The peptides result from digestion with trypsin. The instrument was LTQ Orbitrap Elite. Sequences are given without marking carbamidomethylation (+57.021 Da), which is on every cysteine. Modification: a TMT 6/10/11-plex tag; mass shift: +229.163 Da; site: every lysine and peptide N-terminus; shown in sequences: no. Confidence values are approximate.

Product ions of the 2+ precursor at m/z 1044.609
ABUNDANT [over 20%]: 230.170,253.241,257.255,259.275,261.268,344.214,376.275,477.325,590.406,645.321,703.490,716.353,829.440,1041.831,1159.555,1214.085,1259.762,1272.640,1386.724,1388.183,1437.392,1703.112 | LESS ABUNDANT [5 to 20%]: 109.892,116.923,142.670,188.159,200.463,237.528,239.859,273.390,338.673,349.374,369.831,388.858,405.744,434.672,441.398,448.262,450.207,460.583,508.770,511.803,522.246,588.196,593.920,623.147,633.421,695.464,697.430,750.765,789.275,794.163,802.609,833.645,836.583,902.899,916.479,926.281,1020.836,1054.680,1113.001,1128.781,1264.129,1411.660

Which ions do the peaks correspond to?
y1 +K (376.275), y2 +T (477.325), y3 +I (590.406), y4 +I (703.490), y9 (1259.762), b1 +N (344.214), b3 +WD (645.321), b4 +A (716.353), b5 +L (829.440), b6 +S (916.479), b8 +EN (1159.555), b9 +I (1272.640), tag ion (230.170)

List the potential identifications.
NWDALSENIIIITK
Match confidence: 0.99

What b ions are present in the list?
b1, b3, b4, b5, b6, b8 and b9.

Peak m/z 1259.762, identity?
The m/z 1259.762 peak is y9, meaning the last 9 residues (SENIIIITK), charge 1+.

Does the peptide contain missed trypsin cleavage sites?
No site was missed.

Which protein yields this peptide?
26S proteasome regulatory subunit N5 (MGAL_10B078090, A0A8B6BGE7), residues 81 to 94.